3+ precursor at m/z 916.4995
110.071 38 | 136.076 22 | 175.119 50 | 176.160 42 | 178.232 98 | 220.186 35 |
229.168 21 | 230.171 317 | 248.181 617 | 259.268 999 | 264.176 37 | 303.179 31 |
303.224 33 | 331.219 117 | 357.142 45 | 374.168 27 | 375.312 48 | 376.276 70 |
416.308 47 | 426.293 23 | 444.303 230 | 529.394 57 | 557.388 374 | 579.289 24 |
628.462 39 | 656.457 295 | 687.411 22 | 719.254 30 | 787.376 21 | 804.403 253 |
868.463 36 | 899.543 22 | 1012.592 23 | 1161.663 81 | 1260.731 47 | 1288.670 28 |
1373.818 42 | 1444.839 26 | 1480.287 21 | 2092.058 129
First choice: [TMT6plex]-TLLVPGSDC[Carbamidomethyl]MALVK[TMT6plex]PQFEAGR
Estimated confidence: highly likely, 90%
Could also be: -
Modifications: a TMT 6/10/11-plex tag on the N-terminus, carbamidomethylation on C9 and a TMT 6/10/11-plex tag on K14
Monoisotopic mass: 2746.4916 Da
Share of listed intensity explained: 52%
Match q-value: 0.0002
From protein: Putative rRNA methyltransferase YqxC (yqxC, P19672)
Organism: Bacillus subtilis
Precursor neutral mass: 2746.477 Da
Residues the ladder does not order: P5-D8, C9-A11, P15-Q16, F17-E18, A19-G20
Peak annotations:
110.071 38 "unknown" | 136.076 22 "unknown" | 175.119 50 "y1" | 176.160 42 "unknown" | 178.232 98 "unknown" | 220.186 35 "unknown" |
229.168 21 "unknown" | 230.171 317 "tag ion" | 248.181 617 "unknown" | 259.268 999 "unknown" | 264.176 37 "unknown" | 303.179 31 "y3" |
303.224 33 "a1" | 331.219 117 "b1" | 357.142 45 "int(PGSD)" | 374.168 27 "unknown" | 375.312 48 "unknown" | 376.276 70 "unknown" |
416.308 47 "a2" | 426.293 23 "b2-H2O" | 444.303 230 "b2" | 529.394 57 "a3" | 557.388 374 "b3" | 579.289 24 "y5" |
628.462 39 "a4" | 656.457 295 "b4" | 687.411 22 "y10++" | 719.254 30 "unknown" | 787.376 21 "y7-NH3" | 804.403 253 "y7" |
868.463 36 "y13++" | 899.543 22 "unknown" | 1012.592 23 "b8" | 1161.663 81 "y8" | 1260.731 47 "y9" | 1288.670 28 "unknown" |
1373.818 42 "y10" | 1444.839 26 "unknown" | 1480.287 21 "unknown" | 2092.058 129 "y17"

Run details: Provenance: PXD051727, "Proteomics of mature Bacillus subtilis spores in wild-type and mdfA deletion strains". The biological material was derived from Bacillus subtilis PY79. The sample: strain: PY79; material: mature spores; extract: high pH reversed-phase peptide fraction; fraction: 7. Digestion enzyme: trypsin. MS/MS acquired on Orbitrap Fusion.